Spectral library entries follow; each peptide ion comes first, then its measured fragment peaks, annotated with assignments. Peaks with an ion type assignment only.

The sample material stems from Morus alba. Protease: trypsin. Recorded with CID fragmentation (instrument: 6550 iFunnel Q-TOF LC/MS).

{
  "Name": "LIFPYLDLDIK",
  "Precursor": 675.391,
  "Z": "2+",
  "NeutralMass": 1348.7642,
  "mz": [86.096,120.083,147.114,199.181,227.173,260.195,374.246,488.305,562.305,879.474,976.534,1090.572,1123.601],
  "relInt": [62.2,13.2,26.5,42.8,100.0,23.1,19.3,7.4,84.5,22.1,55.2,7.9,20.1],
  "annotation": ["immonium L/I","immonium F","y1","a2","b2","y2","b3","y4","y9 2+","y7","y8","b9","y9"]
}
P(correct): 98%

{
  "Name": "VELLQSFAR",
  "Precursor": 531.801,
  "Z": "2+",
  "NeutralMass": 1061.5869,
  "mz": [72.080,86.095,120.079,201.122,227.174,229.119,342.202,417.747,455.281,480.254,583.339,591.299,608.307,721.389,834.481],
  "relInt": [48.0,100.0,16.9,47.3,8.1,83.4,27.4,38.4,12.7,22.8,12.0,15.0,39.2,16.6,52.2],
  "annotation": ["immonium V","immonium L/I","immonium F","a2","LL internal","b2","b3","y7 2+","b4","y4","b5","y5-NH3","y5","y6","y7"]
}
P(correct): 95%

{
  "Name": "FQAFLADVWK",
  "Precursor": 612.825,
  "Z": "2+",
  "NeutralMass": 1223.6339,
  "mz": [86.097,120.079,159.092,259.107,276.131,316.166,333.189,494.234,618.325,731.401,878.477,949.507],
  "relInt": [17.0,100.0,10.4,16.0,69.1,11.4,9.5,16.0,10.0,16.2,15.9,56.0],
  "annotation": ["immonium L/I","immonium F","immonium W","b2-NH3","b2","y2-NH3","y2","b4","y5","y6","y7","y8"]
}
P(correct): 99%